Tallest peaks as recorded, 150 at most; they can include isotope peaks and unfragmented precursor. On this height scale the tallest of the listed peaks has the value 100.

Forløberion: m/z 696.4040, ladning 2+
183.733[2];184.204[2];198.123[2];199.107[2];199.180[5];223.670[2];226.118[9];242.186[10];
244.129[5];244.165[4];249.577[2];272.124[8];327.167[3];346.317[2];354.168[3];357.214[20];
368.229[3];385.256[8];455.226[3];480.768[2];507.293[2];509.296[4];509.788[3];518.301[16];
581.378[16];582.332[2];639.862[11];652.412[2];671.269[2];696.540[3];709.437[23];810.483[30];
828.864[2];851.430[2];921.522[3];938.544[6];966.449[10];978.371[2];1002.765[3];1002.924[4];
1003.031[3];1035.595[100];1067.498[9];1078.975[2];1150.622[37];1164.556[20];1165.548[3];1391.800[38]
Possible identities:
1. IKDPQTGAPVPLR (99%)
Formula: C62H106N18O18 | Monoisotopic mass: 1390.7932 Da | Mass error: +0.1 ppm | Explained intensity: 78% | Bond coverage: 9 of 12 | Organism: Saccharomyces cerevisiae | Measured neutral mass: 1390.793 Da | Peptide ends: one end was not made by the enzyme | Residues the ladder does not order: P9-V10, P11-R13
Peak identities:
- y3, 385.26
- y5, 581.38
- y6, 652.41
- y7, 709.44
- y8, 810.48
- y9, 938.54
- y10, 1035.60
- y10²⁺, 518.30
- y11, 1150.62
- y12²⁺, 639.86
- b2, 242.19
- b3, 357.21
- y3-NH3, 368.23
- y9-NH3, 921.52
- y10-H2O²⁺, 509.30
- y10-NH3²⁺, 509.79
- p, 1391.80
- int. PQ-CO, 198.12
- int. PQ, 226.12
- int. KD, 244.13
- int. PQT, 327.17
- int. PQTGA, 455.23

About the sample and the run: The origin of the sample is Saccharomyces cerevisiae. Enzymatic digestion was performed using trypsin. The data come from Orbitrap Fusion Lumos. The software merged each recognised isotope cluster into one peak at charge 1.